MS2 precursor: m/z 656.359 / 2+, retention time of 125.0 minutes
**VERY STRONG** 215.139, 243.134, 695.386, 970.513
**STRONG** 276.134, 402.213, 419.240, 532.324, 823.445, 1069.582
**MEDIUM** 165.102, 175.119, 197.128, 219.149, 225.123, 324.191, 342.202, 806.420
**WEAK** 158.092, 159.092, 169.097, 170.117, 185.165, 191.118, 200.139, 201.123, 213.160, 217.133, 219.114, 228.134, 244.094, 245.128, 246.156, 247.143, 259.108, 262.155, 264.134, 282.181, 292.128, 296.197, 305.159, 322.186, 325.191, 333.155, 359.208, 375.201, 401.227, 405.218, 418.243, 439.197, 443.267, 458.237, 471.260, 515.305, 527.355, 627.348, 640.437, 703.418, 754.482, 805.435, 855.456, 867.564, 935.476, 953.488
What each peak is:
  158.09 y1-NH3
  175.12 y1
  185.17 internal LV-CO
  213.16 internal LV
  215.14 a2
  217.13 internal PF-CO
  219.15 internal VF-CO
  225.12 b2-H2O
  243.13 b2
  245.13 internal PF
  247.14 internal VF
  264.13 internal QY-CO
  276.13 internal FQ
  292.13 internal QY
  305.16 y2-NH3
  322.19 y2
  324.19 b3-H2O
  342.20 b3
  375.20 internal VFQ
  401.23 y3-H2O
  402.21 y3-NH3
  419.24 y3
  439.20 internal FQY
  471.26 b4-H2O
  532.32 y4
  695.39 y5
  806.42 y6-NH3
  823.45 y6
  953.49 y7-NH3
  970.51 y7
  1069.58 y8
Shortlist:
* ELVFQYLPFR - 0.99
Calculated mass: 1310.7023 Da | Explained intensity: 83% | Protein: Glucokinase, putative (SPO0864, Q5LV38) | Species: Ruegeria pomeroyi | Neutral mass: 1310.703 Da | Order taken from the database: E1-L2

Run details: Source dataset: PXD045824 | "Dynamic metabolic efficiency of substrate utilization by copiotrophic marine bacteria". Species in the dataset: Alteromonas macleodii and Ruegeria pomeroyi DSS-3. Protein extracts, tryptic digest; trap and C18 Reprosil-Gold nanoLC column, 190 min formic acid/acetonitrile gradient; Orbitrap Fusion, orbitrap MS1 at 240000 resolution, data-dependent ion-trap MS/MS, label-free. Sample conditions: strain: DSS-3; material: cells; medium: glucose + acetate. Enzyme used for proteolysis: trypsin. Measured on Orbitrap Fusion.